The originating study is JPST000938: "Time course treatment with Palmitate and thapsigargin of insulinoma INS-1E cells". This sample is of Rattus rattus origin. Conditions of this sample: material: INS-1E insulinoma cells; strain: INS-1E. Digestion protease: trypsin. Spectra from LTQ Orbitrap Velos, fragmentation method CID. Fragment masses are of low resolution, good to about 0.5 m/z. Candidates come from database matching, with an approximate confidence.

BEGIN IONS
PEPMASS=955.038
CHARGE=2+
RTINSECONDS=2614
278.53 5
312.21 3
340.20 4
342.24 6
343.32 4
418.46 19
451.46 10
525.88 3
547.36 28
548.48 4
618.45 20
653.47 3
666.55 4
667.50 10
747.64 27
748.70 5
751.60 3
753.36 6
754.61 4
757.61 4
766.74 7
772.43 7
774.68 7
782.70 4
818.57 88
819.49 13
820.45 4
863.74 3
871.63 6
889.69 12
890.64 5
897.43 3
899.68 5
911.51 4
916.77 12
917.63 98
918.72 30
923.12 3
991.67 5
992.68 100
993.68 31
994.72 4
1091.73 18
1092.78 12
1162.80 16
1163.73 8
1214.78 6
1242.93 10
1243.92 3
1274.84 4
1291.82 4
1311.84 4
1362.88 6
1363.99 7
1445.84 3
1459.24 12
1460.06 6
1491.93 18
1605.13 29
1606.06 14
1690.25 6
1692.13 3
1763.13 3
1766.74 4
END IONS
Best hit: [+304.2054]-LEAEAVPEVSEK[+304.2054], probability 0.99
Modifications: an iTRAQ 8-plex tag on the N-terminus and an iTRAQ 8-plex tag on K12
Calculated mass: 1908.0665 Da
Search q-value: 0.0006
Ions assigned:
b1: 418.46
y1: 451.46
b2: 547.36
b2 isotope: 548.48
b3: 618.45
y3: 667.50
b4: 747.64
b4 isotope: 748.70
y4: 766.74
b5: 818.57
b5 isotope: 819.49
a6: 889.69
b6-H2O: 899.68
b6: 917.63
b6 isotope: 918.72
y6: 992.68
y6 isotope: 993.68
y7: 1091.73
y7 isotope: 1092.78
y8: 1162.80
y8 isotope: 1163.73
a9: 1214.78
b9: 1242.93
b9 isotope: 1243.92
y9-NH3: 1274.84
y9: 1291.82
b10-H2O: 1311.84
y10: 1362.88
y10 isotope: 1363.99
y11: 1491.93